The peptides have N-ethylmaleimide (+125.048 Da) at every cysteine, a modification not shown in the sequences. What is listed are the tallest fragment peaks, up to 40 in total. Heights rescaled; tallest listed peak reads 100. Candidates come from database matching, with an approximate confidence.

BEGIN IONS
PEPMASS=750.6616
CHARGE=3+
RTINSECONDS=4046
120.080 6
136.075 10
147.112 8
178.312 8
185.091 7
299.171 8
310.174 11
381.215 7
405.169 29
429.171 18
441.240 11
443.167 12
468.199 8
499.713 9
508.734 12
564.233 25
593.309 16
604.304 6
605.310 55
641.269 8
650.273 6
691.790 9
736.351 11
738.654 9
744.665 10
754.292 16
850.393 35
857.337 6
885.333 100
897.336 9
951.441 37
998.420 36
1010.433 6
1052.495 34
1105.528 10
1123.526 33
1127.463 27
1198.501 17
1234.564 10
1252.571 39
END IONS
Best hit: SGWHGDNMIEPTANM[+15.9949]PWYK, 0.85
Intensity explained: 51% | Backbone bonds with an ion: 8 of 18 | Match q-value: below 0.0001 | Measured neutral mass: 2248.963 Da | Cleavage: one end was not made by the enzyme
Fragment assignments:
136.075: Imm-Y
147.112: y1
310.174: y2
443.167: b8^2
468.199: b4
499.713: b9^2
564.233: b10^2
593.309: y4
744.665: p-H2O^3
754.292: b7
857.337: a8
885.333: b8
998.420: b9
1123.526: y9
1127.463: b10
1234.564: y10-H2O
1252.571: y10

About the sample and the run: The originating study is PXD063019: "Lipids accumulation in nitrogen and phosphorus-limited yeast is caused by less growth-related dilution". Species listed for the study: Yarrowia lipolytica and Rhodotorula toruloides. Experimental condition: strain: IFO0880; material: cells; method: label-free data-dependent acquisition, Orbitrap Fusion Lumos. Digestion enzyme: trypsin. The method of fragmentation was HCD.